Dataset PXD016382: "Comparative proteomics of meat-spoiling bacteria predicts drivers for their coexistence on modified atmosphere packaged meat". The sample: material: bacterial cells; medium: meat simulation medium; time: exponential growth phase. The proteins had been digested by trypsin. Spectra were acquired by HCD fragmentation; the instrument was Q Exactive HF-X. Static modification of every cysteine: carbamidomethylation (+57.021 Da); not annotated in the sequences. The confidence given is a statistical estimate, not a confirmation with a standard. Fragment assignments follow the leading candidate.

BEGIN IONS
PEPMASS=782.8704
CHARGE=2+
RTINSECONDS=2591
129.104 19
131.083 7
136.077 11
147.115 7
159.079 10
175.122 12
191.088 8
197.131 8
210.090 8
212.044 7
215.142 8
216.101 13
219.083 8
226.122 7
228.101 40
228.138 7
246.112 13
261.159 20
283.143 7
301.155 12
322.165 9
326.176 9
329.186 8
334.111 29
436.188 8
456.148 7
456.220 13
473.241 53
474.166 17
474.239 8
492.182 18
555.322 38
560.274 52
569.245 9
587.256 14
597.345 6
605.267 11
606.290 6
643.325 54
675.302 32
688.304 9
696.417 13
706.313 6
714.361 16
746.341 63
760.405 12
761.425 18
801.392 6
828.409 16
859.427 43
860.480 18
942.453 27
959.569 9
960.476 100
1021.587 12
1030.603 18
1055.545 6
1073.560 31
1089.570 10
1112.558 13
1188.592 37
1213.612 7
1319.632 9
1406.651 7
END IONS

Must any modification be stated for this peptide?
Modifications to report: none.

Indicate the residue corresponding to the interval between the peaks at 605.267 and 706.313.
Gap 101.046: threonine (T), residue mass 101.048.

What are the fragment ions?
147.115 → y1
261.159 → y2
473.241 → y4
560.274 → y5
675.302 → y6
746.341 → y7
859.427 → y8
960.476 → y9
1073.560 → y10
1188.592 → y11
1319.632 → y12
159.079 → b2
246.112 → b3
492.182 → b5
605.267 → b6
706.313 → b7
129.104 → y1-H2O
1055.545 → y10-H2O
228.101 → b3-H2O
474.166 → b5-H2O
587.256 → b6-H2O
688.304 → b7-H2O
801.392 → b8-H2O
131.083 → a2
191.088 → internal-SM-CO
197.131 → internal-IT-H2O
215.142 → internal-IT
219.083 → internal-SM
334.111 → internal-SMD

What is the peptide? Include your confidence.
#1 GTSMDITLADSPDNK [0.99]
Apparently also in the isolation window: VKTAGPAAPVEITGLNNAPQAGDR (3+, m/z 783.10): y1 175.122, y6 643.325, b8 696.417, y7 714.361, y8 828.409, y9 942.453, b11 1021.587, y11 1112.558, y12 1213.612